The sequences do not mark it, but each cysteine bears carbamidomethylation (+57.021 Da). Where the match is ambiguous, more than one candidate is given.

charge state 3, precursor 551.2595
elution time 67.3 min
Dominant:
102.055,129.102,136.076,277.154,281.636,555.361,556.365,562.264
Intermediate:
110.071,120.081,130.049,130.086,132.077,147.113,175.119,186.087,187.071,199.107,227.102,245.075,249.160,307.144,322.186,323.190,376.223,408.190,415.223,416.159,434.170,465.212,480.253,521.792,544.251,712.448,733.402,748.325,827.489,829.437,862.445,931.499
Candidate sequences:
1. YLVVNADEGEPGTCK (prob. 99%)
Modified residues: only the fixed ones
Monoisotopic mass: 1650.7559 Da
Share of listed intensity explained: 65%
Backbone bonds with an ion: 8 of 14
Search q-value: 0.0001
Protein: NADH dehydrogenase [ubiquinone] flavoprotein 1, mitochondrial (Ndufv1, Q91YT0)
Residues: 112-126
Measured neutral mass: 1650.757 Da
Ions assigned: 102.055 [imm(E)], 129.102 [y1-H2O], 130.086 [y1-NH3], 136.076 [imm(Y)], 147.113 [y1], 186.087 [int(NA)], 187.071 [int(AD)], 199.107 [int(EP-CO)], 227.102 [int(EP)], 245.075 [int(DE)], 249.160 [a2], 277.154 [b2], 281.636 [y5^2], 307.144 [y2], 376.223 [b3], 408.190 [y3], 416.159 [int(PGTC)], 465.212 [y4], 544.251 [y5-H2O], 562.264 [y5], 748.325 [y7]

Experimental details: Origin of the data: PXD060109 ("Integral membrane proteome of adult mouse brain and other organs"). Species sampled: Mus musculus. Sample details: genotype: wild type; material: kidney; extract: integral membrane fraction (carbonate-extracted); time: adult. The digestion used trypsin.